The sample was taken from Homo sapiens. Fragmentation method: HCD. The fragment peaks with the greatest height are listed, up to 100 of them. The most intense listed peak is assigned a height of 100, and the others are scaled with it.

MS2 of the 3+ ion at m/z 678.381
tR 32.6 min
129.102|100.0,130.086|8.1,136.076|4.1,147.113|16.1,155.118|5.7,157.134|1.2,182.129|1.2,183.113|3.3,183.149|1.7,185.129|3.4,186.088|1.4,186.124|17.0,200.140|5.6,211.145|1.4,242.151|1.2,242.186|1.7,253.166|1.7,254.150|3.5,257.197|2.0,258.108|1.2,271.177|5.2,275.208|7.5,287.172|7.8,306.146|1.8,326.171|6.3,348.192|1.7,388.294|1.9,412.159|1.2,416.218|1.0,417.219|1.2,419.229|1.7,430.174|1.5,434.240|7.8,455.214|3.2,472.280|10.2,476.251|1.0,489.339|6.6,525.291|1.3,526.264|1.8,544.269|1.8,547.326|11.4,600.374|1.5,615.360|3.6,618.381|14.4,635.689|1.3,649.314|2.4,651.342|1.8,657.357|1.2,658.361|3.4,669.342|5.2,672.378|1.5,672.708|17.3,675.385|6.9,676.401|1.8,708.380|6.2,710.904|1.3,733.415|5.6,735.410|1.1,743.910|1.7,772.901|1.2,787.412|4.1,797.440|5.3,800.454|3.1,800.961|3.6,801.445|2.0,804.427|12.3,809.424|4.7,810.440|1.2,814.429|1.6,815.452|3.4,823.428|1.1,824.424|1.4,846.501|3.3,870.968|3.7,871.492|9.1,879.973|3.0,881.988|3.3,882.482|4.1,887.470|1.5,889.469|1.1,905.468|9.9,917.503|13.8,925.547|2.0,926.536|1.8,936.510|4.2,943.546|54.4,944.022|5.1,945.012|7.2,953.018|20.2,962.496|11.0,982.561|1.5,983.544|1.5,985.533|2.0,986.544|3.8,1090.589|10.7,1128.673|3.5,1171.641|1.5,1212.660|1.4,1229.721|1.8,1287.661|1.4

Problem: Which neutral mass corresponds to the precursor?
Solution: 2032.121 Da = 3 × (m/z − 1.00728).

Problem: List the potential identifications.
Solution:
* KAAYLQETGKPLDETLKK	99%

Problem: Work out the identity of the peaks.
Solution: 147.113 (y1) | 275.208 (y2) | 388.294 (y3) | 489.339 (y4) | 618.381 (y5) | 733.415 (y6) | 846.501 (y7) | 943.546 (y8) | 472.280 (y8^2+) | 1128.673 (y10) | 1229.721 (y11) | 615.360 (y11^2+) | 743.910 (y13^2+) | 800.454 (y14^2+) | 881.988 (y15^2+) | 917.503 (y16^2+) | 953.018 (y17^2+) | 200.140 (b2) | 271.177 (b3) | 434.240 (b4) | 547.326 (b5) | 675.385 (b6) | 804.427 (b7) | 905.468 (b8) | 962.496 (b9) | 1090.589 (b10) | 708.380 (b13^2+) | 772.901 (b14^2+) | 823.428 (b15^2+) | 879.973 (b16^2+) | 944.022 (b17^2+) | 129.102 (y1-H2O) | 130.086 (y1-NH3) | 257.197 (y2-H2O) | 600.374 (y5-H2O) | 925.547 (y8-H2O) | 182.129 (b2-H2O) | 183.113 (b2-NH3) | 253.166 (b3-H2O) | 254.150 (b3-NH3) | 417.219 (b4-NH3) | 658.361 (b6-NH3) | 787.412 (b7-NH3) | 887.470 (b8-H2O) | 814.429 (b15-H2O^2+) | 870.968 (b16-H2O^2+) | 672.378 (precursor-H2O^3+) | 672.708 (precursor-NH3^3+) | 183.149 (internal-PL-CO) | 186.124 (internal-GK) | 211.145 (internal-PL) | 242.151 (internal-LQ) | 242.186 (internal-LK) | 258.108 (internal-QE) | 287.172 (internal-TGK) | 306.146 (internal-AAY) | 326.171 (internal-PLD) | 348.192 (internal-AYL) | 416.218 (internal-ETGK) | 419.229 (internal-AAYL) | 455.214 (internal-PLDE) | 476.251 (internal-AYLQ) | 669.342 (internal-PLDETL) | 136.076 (immonium Y) | 800.961 (y14^2+ isotope) | 882.482 (y15^2+ isotope)

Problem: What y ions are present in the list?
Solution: y1, y2, y3, y4, y5, y6, y7, y8, y10, y11, y13, y14, y15, y16 and y17.

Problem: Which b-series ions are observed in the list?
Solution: b2, b3, b4, b5, b6, b7, b8, b9, b10, b13, b14, b15, b16 and b17.

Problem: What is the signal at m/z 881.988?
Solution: The ion at m/z 881.988 is y15^2+, corresponding to the last 15 residues (YLQETGKPLDETLKK), charge 2+.

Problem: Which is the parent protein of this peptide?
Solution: Annexin A1 (ANXA1, P04083), residues 81 to 98.